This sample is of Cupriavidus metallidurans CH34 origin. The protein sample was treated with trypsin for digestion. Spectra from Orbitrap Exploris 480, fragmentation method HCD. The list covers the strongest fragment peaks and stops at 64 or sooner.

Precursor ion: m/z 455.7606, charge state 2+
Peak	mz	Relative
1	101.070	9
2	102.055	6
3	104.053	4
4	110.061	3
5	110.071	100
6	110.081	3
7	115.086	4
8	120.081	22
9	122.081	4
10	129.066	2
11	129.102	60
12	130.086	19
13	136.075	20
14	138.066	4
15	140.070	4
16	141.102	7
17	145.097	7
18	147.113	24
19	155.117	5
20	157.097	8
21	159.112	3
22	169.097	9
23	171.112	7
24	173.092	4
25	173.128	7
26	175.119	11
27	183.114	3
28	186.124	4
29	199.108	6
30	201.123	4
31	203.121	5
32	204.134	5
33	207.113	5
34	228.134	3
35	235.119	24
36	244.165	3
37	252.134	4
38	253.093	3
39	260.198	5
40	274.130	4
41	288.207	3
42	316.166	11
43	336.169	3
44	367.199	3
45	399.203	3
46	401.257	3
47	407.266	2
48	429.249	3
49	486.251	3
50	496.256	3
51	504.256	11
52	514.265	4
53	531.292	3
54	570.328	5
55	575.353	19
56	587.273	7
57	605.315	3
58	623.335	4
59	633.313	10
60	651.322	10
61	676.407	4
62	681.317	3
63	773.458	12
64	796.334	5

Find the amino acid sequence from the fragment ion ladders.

Precursor neutral mass is 909.507 Da (m/z 455.7606, charge state 2+).

y ladder, starting at 19.018 for water plus a proton, read from the C-terminus:
y1 147.113: +128.095 = K
y2 260.198: +113.085 = L/I
y3 407.266: +147.068 = F
y5 575.353: +168.087 = a gap that could be A + P
y6 676.407: +101.054 = T
y7 773.458: +97.051 = P
From the last y ion up to MH+: 137.06 = H

b ladder, starting at 1.007 for a proton, read from the N-terminus:
b2 235.119: +234.112 = a gap that could be A + Y, or F + S, or H + P
b3 336.169: +101.050 = T
b5 504.256: +168.087 = a gap that could be A + P
b6 651.322: +147.066 = F
From the last b ion to the whole peptide (MH+ - H2O): 241.18 = a gap that could be K + L/I

That gives HPT[168.087]FLK; these steps do not settle the rest. Any L could be I.

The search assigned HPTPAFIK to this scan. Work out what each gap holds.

- PA: calculated 168.090, observed 168.087
Peptide mass: 909.507 Da (calculated).

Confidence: 99%
What each peak is: 110.071 [immonium H] | 129.102 [y1-H2O] | 147.113 [y1] | 235.119 [b2] | 120.081 [immonium F] | 575.353 [y5] | 130.086 [y1-NH3] | 773.458 [y7] | 504.256 [b5] | 316.166 [int(PAF)] | 651.322 [b6] | 633.313 [b6-H2O] | 169.097 [int(PA)] | 141.102 [int(PA-CO)] | 171.112 [int(PT-CO)] | 199.108 [int(PT)] | 260.198 [y2] | 514.265 [int(PTPAF)] | 676.407 [y6] | 623.335 [a6] | 486.251 [b5-H2O] | 429.249 [int(PAFI)] | 367.199 [int(PTPA)] | 336.169 [b3] | 407.266 [y3]